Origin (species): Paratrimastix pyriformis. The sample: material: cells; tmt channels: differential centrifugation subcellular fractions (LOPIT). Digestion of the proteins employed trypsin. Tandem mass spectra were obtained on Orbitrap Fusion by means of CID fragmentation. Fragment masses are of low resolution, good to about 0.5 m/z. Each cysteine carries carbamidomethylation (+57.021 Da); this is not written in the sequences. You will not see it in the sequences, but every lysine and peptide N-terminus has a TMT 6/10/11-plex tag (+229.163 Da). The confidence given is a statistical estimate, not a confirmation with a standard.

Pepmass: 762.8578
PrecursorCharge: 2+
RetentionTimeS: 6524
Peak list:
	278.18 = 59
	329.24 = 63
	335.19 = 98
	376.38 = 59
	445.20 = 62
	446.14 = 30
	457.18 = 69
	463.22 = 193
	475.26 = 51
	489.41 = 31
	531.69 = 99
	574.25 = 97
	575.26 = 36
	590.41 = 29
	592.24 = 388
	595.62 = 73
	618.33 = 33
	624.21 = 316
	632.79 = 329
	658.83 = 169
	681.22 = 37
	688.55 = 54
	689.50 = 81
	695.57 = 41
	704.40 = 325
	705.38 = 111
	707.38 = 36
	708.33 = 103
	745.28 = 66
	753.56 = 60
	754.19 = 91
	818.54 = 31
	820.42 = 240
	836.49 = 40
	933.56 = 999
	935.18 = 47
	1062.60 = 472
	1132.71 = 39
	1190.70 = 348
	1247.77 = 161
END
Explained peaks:
933.56: b6
1062.60: b7
592.24: y5
1190.70: b8
820.42: b5
463.22: y4
1247.77: b9
705.38: y6
335.19: y3
574.25: y5-18
754.19: parent-18^2
689.50: b4
329.24: b1
445.20: y4-18
278.18: y2
836.49: y7
618.33: b3
818.54: y7-18
489.41: b2
590.41: a3
Interpretation: VCQ(+0.98)AMIEQGCV - 0.99
Mods: deamidation on Q3; Calculated mass: 1523.6985 Da; Error: +1.7 ppm; Bonds covered: 9 of 10; Protein: Glutamate dehydrogenase (PAPYR_7442, A0ABQ8UCY7); Taxon: Paratrimastix pyriformis; Observed mass: 1523.701 Da; Stretches of unproven order: C10-V11